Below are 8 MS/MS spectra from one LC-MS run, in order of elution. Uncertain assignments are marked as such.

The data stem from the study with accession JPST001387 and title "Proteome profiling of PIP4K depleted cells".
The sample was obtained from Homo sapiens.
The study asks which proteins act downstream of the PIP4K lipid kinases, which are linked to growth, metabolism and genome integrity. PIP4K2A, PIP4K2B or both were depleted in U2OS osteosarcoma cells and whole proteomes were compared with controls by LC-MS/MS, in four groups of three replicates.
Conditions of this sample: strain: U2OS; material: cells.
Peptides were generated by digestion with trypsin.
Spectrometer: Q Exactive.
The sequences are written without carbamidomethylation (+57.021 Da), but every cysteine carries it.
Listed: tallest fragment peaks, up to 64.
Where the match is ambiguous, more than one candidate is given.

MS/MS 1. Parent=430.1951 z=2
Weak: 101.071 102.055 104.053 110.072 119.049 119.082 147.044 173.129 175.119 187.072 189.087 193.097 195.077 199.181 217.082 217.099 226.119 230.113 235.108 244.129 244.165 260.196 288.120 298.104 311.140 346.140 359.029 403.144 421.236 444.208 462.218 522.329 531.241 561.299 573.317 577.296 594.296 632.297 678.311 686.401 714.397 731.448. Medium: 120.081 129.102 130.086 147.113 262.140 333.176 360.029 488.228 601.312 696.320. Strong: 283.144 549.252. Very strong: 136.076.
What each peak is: 147.113 y1 +K, 262.140 y2 +D, 333.176 y3 +A, 462.218 y4 +E, 549.252 y5 +S, 696.320 y6 +F, 311.140 b2 +YF, 129.102 y1-H2O, 130.086 y1-NH3, 244.129 y2-H2O, 444.208 y4-H2O, 531.241 y5-H2O, 678.311 y6-H2O, 283.144 a2, 187.072 int AD, 189.087 int SE-CO, 217.082 int SE, 217.099 int FS-H2O, 235.108 int FS, 288.120 int SEA, 403.144 int SEAD, 102.055 imm E, 120.081 imm F, 136.076 imm Y
Suggested sequence: YFSEADK
Match confidence: secure
Competing matches: none close
Monoisotopic mass: 858.3759 Da | Precursor mass error: -0.4 ppm | Protein match: Inosine-5'-monophosphate dehydrogenase 2 (IMPDH2, P12268) | Observed mass: 858.376 Da

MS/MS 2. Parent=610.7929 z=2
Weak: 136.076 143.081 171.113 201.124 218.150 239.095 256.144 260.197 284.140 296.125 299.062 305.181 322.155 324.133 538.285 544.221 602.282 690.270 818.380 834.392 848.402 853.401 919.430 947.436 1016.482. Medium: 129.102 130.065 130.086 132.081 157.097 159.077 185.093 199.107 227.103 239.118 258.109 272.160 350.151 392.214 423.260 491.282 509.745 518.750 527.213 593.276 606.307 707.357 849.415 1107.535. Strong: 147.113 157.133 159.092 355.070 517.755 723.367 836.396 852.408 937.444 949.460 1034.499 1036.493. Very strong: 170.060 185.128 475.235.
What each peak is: 147.113 y1 +K, 218.150 y2 +A, 305.181 y3 +S, 392.214 y4 +S, 491.282 y5 +V, 606.307 y6 +D, 707.357 y7 +T, 836.396 y8 +E, 937.444 y9 +T, 1034.499 y10 +P, 517.755 y10²⁺, 284.140 b2 +WP, 129.102 y1-H2O, 130.086 y1-NH3, 201.124 y2-NH3, 818.380 y8-H2O, 919.430 y9-H2O, 1016.482 y10-H2O, 256.144 a2, 602.282 p-NH3²⁺, 544.221 int PTETD, 159.092 imm W
Suggested sequence: WPTETDVSSAK
Match confidence: secure
Competing matches: none close
Monoisotopic mass: 1219.5721 Da | Precursor mass error: -0.7 ppm | Protein match: Microtubule-associated protein 4 (MAP4, P27816) | Observed mass: 1219.571 Da
Probable co-eluting peptide: IASPEGQDYLK [z=2] - 185.128 b2, 260.197 y2, 272.160 b3, 423.260 y3, 538.285 y4, 723.367 y6, 852.408 y7, 949.460 y8, 1036.493 y9, 1107.535 y10

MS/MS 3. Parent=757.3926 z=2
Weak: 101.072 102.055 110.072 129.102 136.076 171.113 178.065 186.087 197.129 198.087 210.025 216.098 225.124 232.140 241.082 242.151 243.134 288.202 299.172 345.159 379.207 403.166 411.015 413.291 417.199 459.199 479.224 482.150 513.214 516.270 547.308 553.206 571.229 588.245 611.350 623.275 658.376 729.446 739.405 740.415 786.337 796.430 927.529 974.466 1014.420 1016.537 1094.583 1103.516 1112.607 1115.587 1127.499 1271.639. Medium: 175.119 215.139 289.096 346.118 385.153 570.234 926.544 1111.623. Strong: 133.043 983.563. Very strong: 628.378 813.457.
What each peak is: 175.119 y1 +R, 288.202 y2 +L, 628.378 y6, 813.457 y8 +GQ, 926.544 y9 +L, 983.563 y10 +G, 1111.623 y11 +Q, 1271.639 y12 +C, 243.134 b2 +EL, 403.166 b3 +C, 588.245 b5 +QG, 611.350 y6-NH3, 739.405 y7-NH3, 796.430 y8-NH3, 547.308 y11-H2O²⁺, 225.124 b2-H2O, 385.153 b3-H2O, 513.214 b4-H2O, 570.234 b5-H2O, 102.055 a1, 215.139 a2, 171.113 int GL, 186.087 int QG, 289.096 int CQ, 299.172 int QGL, 346.118 int CQG, 459.199 int LCQG, 101.072 imm Q, 133.043 imm C(cam)
Suggested sequence: ELCQGLGQPGSVLR
Match confidence: secure
Competing matches: none close
Monoisotopic mass: 1512.7719 Da | Precursor mass error: -0.8 ppm | Protein match: Ribonuclease inhibitor (RNH1, P13489) | Observed mass: 1512.771 Da

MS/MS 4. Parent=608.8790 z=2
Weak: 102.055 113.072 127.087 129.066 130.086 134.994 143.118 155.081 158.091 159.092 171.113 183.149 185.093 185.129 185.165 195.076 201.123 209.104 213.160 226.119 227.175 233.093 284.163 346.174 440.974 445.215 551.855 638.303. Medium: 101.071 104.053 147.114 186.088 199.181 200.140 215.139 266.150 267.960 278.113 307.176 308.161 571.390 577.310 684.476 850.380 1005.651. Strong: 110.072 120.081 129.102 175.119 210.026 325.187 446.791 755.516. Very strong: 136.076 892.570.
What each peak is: 175.119 y1 +R, 571.390 y5, 684.476 y6 +I, 755.516 y7 +A, 892.570 y8 +H, 446.791 y8²⁺, 1005.651 y9 +I, 551.855 y10²⁺ +P, 325.187 b3 +NPI, 158.091 y1-NH3, 195.076 b2-NH3, 307.176 b3-H2O, 308.161 b3-NH3, 445.215 b4-NH3, 143.118 int IG-CO, 171.113 int IG, 185.129 int AI, 199.181 int LL-CO, 209.104 int HA, 227.175 int LL, 110.072 imm H
Suggested sequence: NPIHAIGLLIR
Match confidence: secure
Competing matches: none close
Monoisotopic mass: 1215.7452 Da | Precursor mass error: -1.4 ppm | Protein match: Nuclear pore complex protein Nup160 (NUP160, Q12769) | Observed mass: 1215.743 Da

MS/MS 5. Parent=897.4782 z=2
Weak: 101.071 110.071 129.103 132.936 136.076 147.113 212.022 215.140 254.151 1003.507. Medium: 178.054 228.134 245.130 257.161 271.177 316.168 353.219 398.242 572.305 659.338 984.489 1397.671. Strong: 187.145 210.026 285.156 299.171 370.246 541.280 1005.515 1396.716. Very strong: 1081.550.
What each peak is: 147.113 y1 +K, 572.305 y5, 659.338 y6 +S, 984.489 y9 +PEV, 1081.550 y10 +P, 541.280 y10²⁺, 1396.716 y13 +PFA, 228.134 b3 +LGG, 299.171 b4 +A, 398.242 b5 +V, 129.103 y1-H2O, 271.177 a4, 370.246 a5, 245.130 int PF, 285.156 int GGAV, 316.168 int PFA, 101.071 imm Q
Suggested sequence: LGGAVPFAPPEVSPEQAK
Match confidence: probable
Competing matches: none close
Monoisotopic mass: 1792.9359 Da | Precursor mass error: +3.3 ppm | Protein match: Uncharacterized protein FLJ45252 (Q6ZSR9) | Observed mass: 1792.942 Da

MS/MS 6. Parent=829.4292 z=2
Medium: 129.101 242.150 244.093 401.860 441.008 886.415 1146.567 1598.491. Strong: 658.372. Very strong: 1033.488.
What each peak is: 886.415 y7, 1033.488 y8 +F, 129.101 y1-H2O, 244.093 int NE
Suggested sequence: KTLNPAFNETFTFK
Match confidence: uncertain
Competing matches: none close
Observed mass: 1656.844 Da

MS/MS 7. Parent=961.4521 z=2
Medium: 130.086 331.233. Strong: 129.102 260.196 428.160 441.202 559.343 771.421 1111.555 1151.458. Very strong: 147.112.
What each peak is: 147.112 y1 +K, 260.196 y2 +I, 331.233 y3 +A, 559.343 y5 +LD, 771.421 y7 +PD, 1111.555 y10 +PDQ, 1151.458 b10, 129.102 y1-H2O, 130.086 y1-NH3, 428.160 b4-H2O
Suggested sequence: [Acetyl]-MNGTLDHPDQPDLDAIK
Match confidence: probable
Competing matches: none close
Monoisotopic mass: 1920.8887 Da | Precursor mass error: +0.5 ppm | Protein match: CUGBP Elav-like family member 1 (CELF1, Q92879) | Observed mass: 1920.890 Da

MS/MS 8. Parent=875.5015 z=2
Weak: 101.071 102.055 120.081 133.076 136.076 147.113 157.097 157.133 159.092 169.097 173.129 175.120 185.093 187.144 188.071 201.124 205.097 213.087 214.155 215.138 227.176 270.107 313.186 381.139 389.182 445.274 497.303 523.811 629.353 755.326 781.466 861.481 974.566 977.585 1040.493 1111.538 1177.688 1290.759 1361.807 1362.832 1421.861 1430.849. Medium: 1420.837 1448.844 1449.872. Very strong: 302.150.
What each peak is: nothing assigned
Suggested sequence: no reliable match
Observed mass: 1748.988 Da